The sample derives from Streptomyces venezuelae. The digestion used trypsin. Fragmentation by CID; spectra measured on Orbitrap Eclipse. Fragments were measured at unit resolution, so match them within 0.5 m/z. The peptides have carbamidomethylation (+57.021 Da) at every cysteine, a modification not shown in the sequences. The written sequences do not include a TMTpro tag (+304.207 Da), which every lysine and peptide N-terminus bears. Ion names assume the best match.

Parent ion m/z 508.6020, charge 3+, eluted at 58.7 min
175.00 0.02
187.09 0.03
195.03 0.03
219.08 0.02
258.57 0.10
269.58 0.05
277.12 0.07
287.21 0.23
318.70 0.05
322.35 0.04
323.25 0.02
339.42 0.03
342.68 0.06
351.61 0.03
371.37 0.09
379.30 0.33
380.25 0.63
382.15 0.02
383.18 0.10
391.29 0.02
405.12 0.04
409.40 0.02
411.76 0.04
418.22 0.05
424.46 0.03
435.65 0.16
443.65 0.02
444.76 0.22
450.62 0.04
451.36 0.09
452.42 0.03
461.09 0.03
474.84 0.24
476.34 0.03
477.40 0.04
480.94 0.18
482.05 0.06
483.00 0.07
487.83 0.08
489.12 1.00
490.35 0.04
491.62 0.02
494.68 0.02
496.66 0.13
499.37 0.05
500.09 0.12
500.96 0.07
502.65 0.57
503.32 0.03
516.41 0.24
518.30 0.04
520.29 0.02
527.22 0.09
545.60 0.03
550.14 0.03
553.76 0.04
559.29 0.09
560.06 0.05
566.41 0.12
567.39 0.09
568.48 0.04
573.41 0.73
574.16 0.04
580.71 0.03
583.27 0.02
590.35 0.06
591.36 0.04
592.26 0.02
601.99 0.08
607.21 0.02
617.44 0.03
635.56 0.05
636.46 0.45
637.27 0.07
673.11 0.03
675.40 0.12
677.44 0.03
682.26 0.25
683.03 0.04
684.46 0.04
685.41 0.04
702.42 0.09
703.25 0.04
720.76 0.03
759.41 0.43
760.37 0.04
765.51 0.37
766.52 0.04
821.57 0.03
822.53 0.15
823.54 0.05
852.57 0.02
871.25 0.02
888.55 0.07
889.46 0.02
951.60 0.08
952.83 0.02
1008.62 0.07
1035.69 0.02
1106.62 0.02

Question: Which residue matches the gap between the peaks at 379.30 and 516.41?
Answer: The two peaks differ by 137.11; this matches histidine (H), residue mass 137.06.

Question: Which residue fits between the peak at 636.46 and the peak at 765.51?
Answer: Peak-to-peak difference 129.05; matches glutamate (E), residue mass 129.04.

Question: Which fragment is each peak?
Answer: 379.30 (y3) | 516.41 (y4) | 287.21 (y5(2+)) | 702.42 (y6) | 759.41 (y7) | 380.25 (y7(2+)) | 888.55 (y8) | 444.76 (y8(2+)) | 518.30 (y9(2+)) | 1106.62 (y10) | 553.76 (y10(2+)) | 636.46 (b3) | 765.51 (b4) | 822.53 (b5) | 951.60 (b6) | 476.34 (b6(2+)) | 1008.62 (b7) | 601.99 (b9(2+)) | 675.40 (b10(2+)) | 371.37 (y7-H2O(2+)) | 573.41 (y5 or b8(2+)) | 502.65 (p-H2O(3+)) | 637.27 (b3 iso1) | 703.25 (y6 iso1) | 760.37 (y7 iso1) | 766.52 (b4 iso1) | 823.54 (b5 iso1) | 889.46 (y8 iso1)

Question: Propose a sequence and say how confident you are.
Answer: LAFEGEGHGFR [almost certain, 98%]